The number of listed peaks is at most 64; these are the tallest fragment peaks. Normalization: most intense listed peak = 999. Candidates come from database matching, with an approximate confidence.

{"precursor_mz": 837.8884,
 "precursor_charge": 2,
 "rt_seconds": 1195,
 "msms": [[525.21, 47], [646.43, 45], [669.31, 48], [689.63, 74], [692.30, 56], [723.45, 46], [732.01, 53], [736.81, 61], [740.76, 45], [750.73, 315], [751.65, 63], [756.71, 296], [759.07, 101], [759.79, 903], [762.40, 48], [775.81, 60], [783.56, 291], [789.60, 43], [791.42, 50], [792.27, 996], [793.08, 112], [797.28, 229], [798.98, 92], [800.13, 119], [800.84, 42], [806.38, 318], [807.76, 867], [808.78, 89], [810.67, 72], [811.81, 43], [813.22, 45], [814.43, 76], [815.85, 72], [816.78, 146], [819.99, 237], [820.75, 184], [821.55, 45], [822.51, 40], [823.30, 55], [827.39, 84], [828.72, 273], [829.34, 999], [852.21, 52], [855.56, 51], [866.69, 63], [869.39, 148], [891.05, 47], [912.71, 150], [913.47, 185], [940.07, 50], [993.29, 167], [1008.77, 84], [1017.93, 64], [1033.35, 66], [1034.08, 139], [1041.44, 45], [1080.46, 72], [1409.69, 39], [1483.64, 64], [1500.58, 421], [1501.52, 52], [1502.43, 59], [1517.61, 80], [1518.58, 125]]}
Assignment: [TMT6plex]-C[Carbamidomethyl]YC[Carbamidomethyl]RPNFSGER
Conf.: high
Monoisotopic mass: 1673.7605 Da | Error: +1.0 ppm | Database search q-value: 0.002
Explained peaks: 806.38 (y7) | 869.39 (b4) | 1080.46 (b6) | 1500.58 (b10) | 750.73 (b10++) | 692.30 (y6-NH3) | 1483.64 (b10-NH3) | 525.21 (a2) | 829.34 (precursor-H2O++) | 1501.52 (b10 iso1)

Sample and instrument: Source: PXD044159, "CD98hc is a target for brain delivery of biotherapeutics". Source species: Homo sapiens. Cleavage enzyme: trypsin. Acquisition: CID on Orbitrap Fusion. Expect fragment mass errors of up to 0.5 m/z.